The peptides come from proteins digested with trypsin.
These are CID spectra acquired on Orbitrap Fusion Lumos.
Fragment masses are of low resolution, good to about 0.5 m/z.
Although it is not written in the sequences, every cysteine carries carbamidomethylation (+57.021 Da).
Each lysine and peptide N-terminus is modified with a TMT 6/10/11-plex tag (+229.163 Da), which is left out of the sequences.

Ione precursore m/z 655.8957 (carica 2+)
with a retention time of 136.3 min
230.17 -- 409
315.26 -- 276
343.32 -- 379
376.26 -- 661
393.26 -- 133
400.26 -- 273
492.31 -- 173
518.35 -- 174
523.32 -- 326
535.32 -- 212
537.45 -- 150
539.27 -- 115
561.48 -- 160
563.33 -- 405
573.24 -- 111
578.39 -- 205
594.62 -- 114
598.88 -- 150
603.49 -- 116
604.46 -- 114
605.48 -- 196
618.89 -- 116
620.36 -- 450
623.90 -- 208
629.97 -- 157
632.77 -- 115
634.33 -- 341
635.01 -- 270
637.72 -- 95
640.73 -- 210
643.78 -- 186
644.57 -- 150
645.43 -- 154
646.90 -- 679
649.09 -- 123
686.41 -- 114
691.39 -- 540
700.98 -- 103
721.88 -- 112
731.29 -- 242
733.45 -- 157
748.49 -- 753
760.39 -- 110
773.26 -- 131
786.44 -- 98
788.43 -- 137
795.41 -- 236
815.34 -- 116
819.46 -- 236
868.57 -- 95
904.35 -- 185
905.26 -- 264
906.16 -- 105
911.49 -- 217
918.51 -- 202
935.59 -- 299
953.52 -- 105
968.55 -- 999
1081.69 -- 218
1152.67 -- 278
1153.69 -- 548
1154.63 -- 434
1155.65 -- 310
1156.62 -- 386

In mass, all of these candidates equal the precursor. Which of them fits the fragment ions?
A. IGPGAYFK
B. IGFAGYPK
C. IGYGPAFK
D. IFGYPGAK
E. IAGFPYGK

Candidate C: IGYGPAFK.

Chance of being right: 99%
Peak labels: y7 = 968.55 | y5 = 748.49 | p-H2O++ = 646.90 | y1 = 376.26 | y4 = 691.39 | b4 = 620.36 | b3 = 563.33 | b1 = 343.32 | y2 = 523.32 | b7 = 935.59 | a1 = 315.26 | b2 = 400.26 | y6 = 911.49 | a3 = 535.32 | b6 = 788.43